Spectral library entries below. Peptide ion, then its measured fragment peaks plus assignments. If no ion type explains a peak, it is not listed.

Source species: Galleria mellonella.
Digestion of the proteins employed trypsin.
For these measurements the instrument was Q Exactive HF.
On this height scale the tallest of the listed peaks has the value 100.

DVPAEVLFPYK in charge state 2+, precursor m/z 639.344
201.088/4% = internal AE
201.124/3% = internal EV-CO
213.160/2% = internal VL
215.103/7% = b2
217.134/3% = internal FP-CO
229.119/5% = internal EV
233.129/13% = internal PY-CO
233.163/1% = internal LF-CO
245.129/3% = internal FP
261.124/11% = internal PY
261.159/2% = internal LF
292.166/2% = y2-H2O
298.140/48% = internal PAE
300.156/8% = internal AEV
310.177/16% = y2
312.154/1% = b3
324.193/2% = internal EVL-H2O
342.204/5% = internal EVL
389.220/5% = y3-H2O
397.209/32% = internal VPAE
407.230/100% = y3
413.240/5% = internal AEVL
489.272/2% = internal EVLF
510.294/20% = internal PAEVL
512.236/2% = b5
523.292/2% = y9-H2O^2+
532.297/30% = y9^2+
536.288/4% = y4-H2O
554.299/42% = y4
657.362/20% = internal PAEVLF
667.383/22% = y5
766.451/22% = y6
877.482/4% = y7-H2O
895.494/45% = y7
948.525/1% = y8-H2O
966.531/50% = y8
1063.585/22% = y9
Confidence in the match: confident

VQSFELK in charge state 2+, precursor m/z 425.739
200.139/4% = a2
207.113/41% = internal SF-CO
211.108/24% = b2-NH3
215.139/4% = internal EL-CO
216.099/4% = internal QS
228.135/23% = b2
235.108/46% = internal SF
242.187/9% = y2-H2O
243.135/4% = internal EL
249.124/2% = internal FE-CO
260.197/65% = y2
277.118/23% = internal FE
297.156/2% = b3-H2O
312.177/5% = y5^2+
315.167/3% = b3
345.157/5% = internal QSF-H2O
346.140/10% = internal SFE-H2O
363.167/3% = internal QSF
364.151/62% = internal SFE
367.198/15% = y6-H2O^2+
371.230/27% = y3-H2O
389.240/17% = y3
477.234/6% = internal SFEL
492.207/10% = internal QSFE
536.309/16% = y4
623.341/100% = y5
733.389/14% = y6-H2O
734.373/61% = y6-NH3
751.401/32% = y6
Confidence in the match: confident

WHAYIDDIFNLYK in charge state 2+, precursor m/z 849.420
209.104/10% = internal HA
262.120/9% = internal FN
296.151/8% = a2
310.178/20% = y2
324.146/100% = b2
344.148/5% = internal IDD
372.169/5% = internal HAY
375.205/7% = internal IFN
395.184/41% = b3
423.262/9% = y3
507.209/6% = internal YIDD
520.277/3% = y4-NH3
537.305/11% = y4
558.252/6% = b4
671.337/4% = b5
684.373/13% = y5
756.378/12% = y12^2+
797.457/9% = y6
840.907/11% = p-NH3^2+
901.388/7% = b7
912.479/5% = y7
1014.463/10% = b8
1027.518/10% = y8
1140.597/12% = y9
1275.583/7% = b10
1303.669/15% = y10
1374.697/31% = y11
Confidence in the match: confident

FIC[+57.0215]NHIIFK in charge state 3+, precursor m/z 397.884
233.165/100% = a2
261.159/9% = b2
276.171/15% = y2-H2O
294.182/70% = y2
329.209/7% = y5^2+
364.236/13% = internal HII
365.195/21% = internal NHI
389.259/5% = y3-H2O
393.189/7% = b6^2+
407.266/33% = y3
412.140/91% = internal C[+57.0215]NH
457.733/22% = y7-NH3^2+
466.245/35% = y7^2+
478.278/9% = internal NHII
520.352/18% = y4
522.789/11% = y8^2+
525.225/74% = internal IC[+57.0215]NH
644.300/7% = a5
657.412/17% = y5
672.295/10% = b5
771.450/17% = y6
785.380/14% = b6
931.477/16% = y7
Confidence in the match: confident

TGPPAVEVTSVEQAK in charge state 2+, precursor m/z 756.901
200.140/5% = y2-H2O
218.151/8% = y2
228.135/3% = a3
229.120/3% = internal VE
238.119/5% = b3-H2O
252.135/4% = internal GPP
256.130/7% = b3
266.150/11% = internal PPA
268.166/6% = internal PAV
323.172/3% = internal GPPA
328.197/5% = y3-H2O
329.183/6% = y3-NH3
346.210/8% = y3
353.185/6% = b4
365.220/9% = internal PPAV
397.209/7% = internal PAVE
406.209/6% = b5-H2O
424.220/10% = b5
457.241/4% = y4-H2O
475.251/13% = y4
494.260/8% = internal PPAVE
496.277/5% = internal PAVEV
505.276/4% = b6-H2O
523.292/10% = b6
574.321/6% = y5
593.331/4% = internal PPAVEV
629.339/9% = y12^2+
629.842/10% = y12^2+ isotope
652.333/3% = b7
661.355/12% = y6
669.354/5% = y13-NH3^2+
677.866/94% = y13^2+
678.367/100% = y13^2+ isotope
762.402/25% = y7
861.467/18% = y8
972.497/4% = y9-H2O
990.512/39% = y9
1089.581/23% = y10
1160.616/17% = y11
1257.673/52% = y12
Confidence in the match: confident

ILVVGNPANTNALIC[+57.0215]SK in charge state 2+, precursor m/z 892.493
213.161/8% = internal LV
216.098/4% = internal NT
227.176/100% = b2
234.145/8% = y2
256.166/5% = internal VVG
271.140/12% = internal VGN
283.140/9% = internal NPA
326.245/53% = b3
394.176/42% = y3
507.262/21% = y4
579.355/10% = b6-NH3
594.806/15% = y11^2+
596.377/6% = b6
620.344/19% = y5
691.377/21% = y6
805.424/15% = y7
906.477/16% = y8
1020.515/30% = y9
1091.554/15% = y10
1170.605/8% = y11-H2O
1171.579/14% = y11-NH3
1188.609/95% = y11
1302.646/14% = y12
1359.665/47% = y13
1458.733/24% = y14
Confidence in the match: confident